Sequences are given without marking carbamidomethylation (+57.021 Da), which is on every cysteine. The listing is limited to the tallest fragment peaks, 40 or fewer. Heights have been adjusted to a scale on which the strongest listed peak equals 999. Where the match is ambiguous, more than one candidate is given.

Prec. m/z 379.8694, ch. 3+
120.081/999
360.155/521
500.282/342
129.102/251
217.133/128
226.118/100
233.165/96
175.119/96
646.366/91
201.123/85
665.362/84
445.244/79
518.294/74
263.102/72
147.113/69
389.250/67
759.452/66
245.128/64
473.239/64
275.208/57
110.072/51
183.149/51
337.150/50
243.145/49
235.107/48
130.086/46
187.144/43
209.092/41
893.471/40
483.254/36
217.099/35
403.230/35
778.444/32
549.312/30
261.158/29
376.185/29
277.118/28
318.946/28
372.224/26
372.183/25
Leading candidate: PFDLFENKK (firm, 99%)
Explained intensity: 79%
Bonds covered: 7 of 8
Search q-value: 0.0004
Assignments: 120.081 (Imm-F), 129.102 (y1-18), 130.086 (y1-17), 147.113 (y1), 217.133 (a2), 233.165 (internal-LF-28), 235.107 (internal-FD-28), 243.145 (internal-NK), 245.128 (b2), 261.158 (internal-LF), 263.102 (internal-FD), 275.208 (y2), 277.118 (internal-FE), 360.155 (b3), 372.224 (y3-17), 376.185 (internal-FDL), 389.250 (y3), 445.244 (a4), 473.239 (b4), 500.282 (y4-18), 518.294 (y4), 665.362 (y5), 778.444 (y6), 893.471 (y7)

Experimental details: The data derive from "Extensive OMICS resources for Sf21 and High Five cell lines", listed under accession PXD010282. The study covers Spodoptera frugiperda and Trichoplusia ni. Digestion: trypsin. Charge deconvolution was applied to those fragments whose charge was readable.